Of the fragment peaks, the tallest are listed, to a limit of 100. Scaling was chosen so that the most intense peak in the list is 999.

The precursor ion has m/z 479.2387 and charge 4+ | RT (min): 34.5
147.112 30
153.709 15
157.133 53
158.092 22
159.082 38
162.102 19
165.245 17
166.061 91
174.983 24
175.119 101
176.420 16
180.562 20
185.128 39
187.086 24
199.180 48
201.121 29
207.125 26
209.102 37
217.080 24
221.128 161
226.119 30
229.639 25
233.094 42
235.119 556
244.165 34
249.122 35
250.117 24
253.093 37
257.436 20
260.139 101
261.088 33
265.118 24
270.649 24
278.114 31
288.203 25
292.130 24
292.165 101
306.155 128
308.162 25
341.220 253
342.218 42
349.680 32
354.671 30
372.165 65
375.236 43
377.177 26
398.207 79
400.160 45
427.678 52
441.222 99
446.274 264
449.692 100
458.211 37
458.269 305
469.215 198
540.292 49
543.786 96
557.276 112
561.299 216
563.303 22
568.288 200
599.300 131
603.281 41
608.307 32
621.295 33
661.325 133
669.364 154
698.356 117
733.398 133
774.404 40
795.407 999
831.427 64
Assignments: y1-NH3 = 158.092 | y1 = 175.119 | internal SL = 201.121 | a2 = 207.125 | internal HA = 209.102 | internal ME-CO = 233.094 | b2 = 235.119 | internal HD = 253.093 | internal ME = 261.088 | y2 = 288.203 | internal YK = 292.165 | b3 = 306.155 | y6++ = 349.680 | internal HAY = 372.165 | y3 = 375.236 | y7++ = 398.207 | a4 = 441.222 | y4 = 446.274 | b4 = 469.215 | a5 = 540.292 | y9++ = 543.786 | y5 = 561.299 | b5 = 568.288 | y10-H2O++ = 599.300 | y10++ = 608.307 | internal PHDASL = 621.295 | y6 = 698.356 | y7 = 795.407
Candidate sequences:
* PHAYVMEYKPHDASLR, 99%
Molecular formula: C86H128N24O24S; Precursor error: +0.2 ppm; Cleavages seen: 13 of 15; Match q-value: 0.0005

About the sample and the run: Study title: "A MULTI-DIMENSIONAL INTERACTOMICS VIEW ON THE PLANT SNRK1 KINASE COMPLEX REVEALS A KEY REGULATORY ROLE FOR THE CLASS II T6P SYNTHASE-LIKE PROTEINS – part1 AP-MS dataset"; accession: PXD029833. The sample under study is from Arabidopsis thaliana. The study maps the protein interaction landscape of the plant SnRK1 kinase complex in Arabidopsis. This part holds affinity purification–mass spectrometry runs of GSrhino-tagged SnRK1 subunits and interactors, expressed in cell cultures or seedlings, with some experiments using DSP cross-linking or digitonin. Protease for the digest: trypsin.